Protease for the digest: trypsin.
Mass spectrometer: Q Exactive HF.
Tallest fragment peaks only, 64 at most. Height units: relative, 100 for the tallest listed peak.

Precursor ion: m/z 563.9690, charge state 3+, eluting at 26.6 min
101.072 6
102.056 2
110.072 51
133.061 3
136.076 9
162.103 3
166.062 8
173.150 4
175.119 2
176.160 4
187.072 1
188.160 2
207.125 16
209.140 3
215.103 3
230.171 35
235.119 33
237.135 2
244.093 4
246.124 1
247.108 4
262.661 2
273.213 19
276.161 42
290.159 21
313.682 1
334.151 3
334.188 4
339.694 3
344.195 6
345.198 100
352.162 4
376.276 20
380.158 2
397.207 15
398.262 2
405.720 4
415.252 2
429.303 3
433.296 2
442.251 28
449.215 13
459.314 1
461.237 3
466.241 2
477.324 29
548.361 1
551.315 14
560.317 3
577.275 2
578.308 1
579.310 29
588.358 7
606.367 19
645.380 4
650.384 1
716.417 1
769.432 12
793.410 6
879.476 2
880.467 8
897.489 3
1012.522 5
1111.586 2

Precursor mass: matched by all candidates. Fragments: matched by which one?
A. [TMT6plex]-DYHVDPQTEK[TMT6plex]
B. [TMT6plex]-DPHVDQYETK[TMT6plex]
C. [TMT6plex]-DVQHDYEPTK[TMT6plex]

(B)

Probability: 99%
Assigned peaks:
376.28,y1
477.32,y2
606.37,y3
769.43,y4
897.49,y5
1012.52,y6
1111.59,y7
345.20,b1
442.25,b2
579.31,b3
290.16,b3++
339.69,b4++
793.41,b5
397.21,b5++
461.24,b6++
459.31,y2-H2O
588.36,y3-H2O
879.48,y5-H2O
880.47,y5-NH3
551.32,a3
207.13,internal PH-CO
209.14,internal HV-CO
215.10,internal VD
235.12,internal PH
237.14,internal HV
244.09,internal DQ
334.19,internal PHV
352.16,internal HVD
449.22,internal PHVD
577.28,internal PHVDQ
101.07,Q immonium
102.06,E immonium
110.07,H immonium
136.08,Y immonium
230.17,whole tag